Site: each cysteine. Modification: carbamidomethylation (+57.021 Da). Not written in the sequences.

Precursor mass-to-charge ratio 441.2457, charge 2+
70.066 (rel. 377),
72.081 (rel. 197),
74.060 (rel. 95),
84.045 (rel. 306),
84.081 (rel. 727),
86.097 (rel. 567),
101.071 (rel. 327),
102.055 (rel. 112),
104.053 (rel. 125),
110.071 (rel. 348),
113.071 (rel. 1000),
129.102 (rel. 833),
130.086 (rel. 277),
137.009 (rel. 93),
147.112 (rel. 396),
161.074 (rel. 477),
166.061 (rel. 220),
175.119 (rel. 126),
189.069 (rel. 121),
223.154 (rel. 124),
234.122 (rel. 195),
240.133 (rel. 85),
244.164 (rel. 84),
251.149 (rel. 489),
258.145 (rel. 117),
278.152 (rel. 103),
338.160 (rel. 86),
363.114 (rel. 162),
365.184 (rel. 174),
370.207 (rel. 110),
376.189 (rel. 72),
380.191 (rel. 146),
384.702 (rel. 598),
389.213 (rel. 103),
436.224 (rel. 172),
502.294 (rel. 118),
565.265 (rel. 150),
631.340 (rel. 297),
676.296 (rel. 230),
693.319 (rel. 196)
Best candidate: LHELNQK
Probability correct: 99%
Lower-ranked matches: none
Modified residues: none | Molecular formula: C38H64N12O12 | Theoretical neutral mass: 880.4767 Da | Precursor error: +0.2 ppm | Bond coverage: 5 of 6 | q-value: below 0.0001 | Measured neutral mass: 880.477 Da
Labelled peaks: immonium E-18 at 84.045, immonium K-17 at 84.081, immonium L/I at 86.097, immonium Q at 101.071, immonium E at 102.055, immonium H at 110.071, y1-18 at 129.102, y1-17 at 130.086, y1 at 147.112, a2 at 223.154, b2 at 251.149, y2-17 at 258.145, y6-17^2 at 376.189, b3 at 380.191, y6^2 at 384.702, y3 at 389.213, y4 at 502.294, y5 at 631.340

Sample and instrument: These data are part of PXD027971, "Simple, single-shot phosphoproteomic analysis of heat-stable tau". The study covers Macaca mulatta and Rattus norvegicus. Conditions of this sample: material: dorsolateral prefrontal cortex; time: 28.6 years of age; age group: aged; extract: heat-stable fraction, total lysate (unenriched). Digestion: trypsin. The peptides were measured on Q Exactive.